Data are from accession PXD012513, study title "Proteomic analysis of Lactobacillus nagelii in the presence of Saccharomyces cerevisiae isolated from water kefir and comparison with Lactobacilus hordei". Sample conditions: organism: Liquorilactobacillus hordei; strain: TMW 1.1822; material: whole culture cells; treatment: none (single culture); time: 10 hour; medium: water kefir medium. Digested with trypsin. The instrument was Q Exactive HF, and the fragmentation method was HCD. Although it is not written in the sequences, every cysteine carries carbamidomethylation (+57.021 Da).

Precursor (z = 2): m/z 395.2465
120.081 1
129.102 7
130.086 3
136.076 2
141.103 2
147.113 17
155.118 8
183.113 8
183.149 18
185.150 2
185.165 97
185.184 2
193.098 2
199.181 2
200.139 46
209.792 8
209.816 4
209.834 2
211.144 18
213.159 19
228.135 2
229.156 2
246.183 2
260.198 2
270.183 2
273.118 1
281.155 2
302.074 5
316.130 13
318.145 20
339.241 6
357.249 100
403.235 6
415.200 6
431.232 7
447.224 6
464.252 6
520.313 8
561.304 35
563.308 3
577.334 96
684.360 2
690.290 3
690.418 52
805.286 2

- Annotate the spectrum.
  147.113 [y1] | 260.198 [y2] | 357.249 [y3] | 520.313 [y4] | 577.334 [y5] | 690.418 [y6] | 213.159 [b2] | 270.183 [b3] | 129.102 [y1-18] | 130.086 [y1-17] | 339.241 [y3-18] | 185.165 [a2] | 183.149 [PI-28 internal] | 211.144 [PI internal] | 318.145 [GYP internal] | 431.232 [LGYP internal] | 136.076 [imm(Y)]

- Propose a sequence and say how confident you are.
  VLGYPIK, probability 99%

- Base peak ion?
  Peak m/z 357.249 -> y3: the last 3 residues (PIK), charge 1+.

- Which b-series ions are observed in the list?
  b2 and b3.

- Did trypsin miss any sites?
  No missed sites.